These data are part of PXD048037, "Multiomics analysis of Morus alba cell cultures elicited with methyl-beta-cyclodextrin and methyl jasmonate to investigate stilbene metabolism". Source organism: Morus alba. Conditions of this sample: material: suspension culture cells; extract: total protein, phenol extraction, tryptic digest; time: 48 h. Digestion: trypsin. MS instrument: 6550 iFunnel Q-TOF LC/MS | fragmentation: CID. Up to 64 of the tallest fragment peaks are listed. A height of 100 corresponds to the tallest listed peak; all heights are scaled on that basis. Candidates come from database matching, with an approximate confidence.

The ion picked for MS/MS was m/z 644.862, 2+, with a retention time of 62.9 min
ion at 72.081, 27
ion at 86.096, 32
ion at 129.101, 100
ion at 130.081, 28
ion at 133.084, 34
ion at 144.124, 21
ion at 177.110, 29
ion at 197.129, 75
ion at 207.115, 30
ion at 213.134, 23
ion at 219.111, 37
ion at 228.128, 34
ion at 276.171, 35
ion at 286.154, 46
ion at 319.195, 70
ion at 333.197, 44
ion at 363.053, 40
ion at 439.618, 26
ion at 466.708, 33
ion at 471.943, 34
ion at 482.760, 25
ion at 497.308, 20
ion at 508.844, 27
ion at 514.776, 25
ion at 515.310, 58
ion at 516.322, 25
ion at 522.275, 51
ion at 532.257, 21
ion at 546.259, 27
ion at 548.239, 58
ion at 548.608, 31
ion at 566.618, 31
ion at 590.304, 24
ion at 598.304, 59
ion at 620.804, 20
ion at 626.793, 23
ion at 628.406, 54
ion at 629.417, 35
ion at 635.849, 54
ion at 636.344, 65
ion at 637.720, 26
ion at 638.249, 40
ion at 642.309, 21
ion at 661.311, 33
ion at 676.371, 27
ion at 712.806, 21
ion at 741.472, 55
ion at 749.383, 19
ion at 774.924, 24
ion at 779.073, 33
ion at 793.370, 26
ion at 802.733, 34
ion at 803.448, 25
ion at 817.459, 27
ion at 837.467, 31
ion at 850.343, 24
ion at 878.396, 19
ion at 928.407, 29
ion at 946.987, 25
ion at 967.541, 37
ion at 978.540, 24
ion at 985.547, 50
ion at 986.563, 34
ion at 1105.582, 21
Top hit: (fo)-FKDEIIPVATK, 0.70; or FK(fo)DEIIPVATK, 0.15
Source protein: acetyl-CoA C-acyltransferase (L484_017921, W9RJR4) | Observed mass: 1287.709 Da
Marked peaks for the leading candidate: 72.081 is immonium V, 86.096 is immonium L/I, 129.101 is y(1)-H2O, 276.171 is a(2), 286.154 is b(2)-H2O, 319.195 is y(3), 497.308 is y(5)-H2O, 515.310 is y(5), 548.239 is b(4), 628.406 is y(6), 635.849 is prec-H2O^2, 636.344 is prec-NH3^2, 661.311 is b(5), 741.472 is y(7), 967.541 is y(9)-H2O, 985.547 is y(9)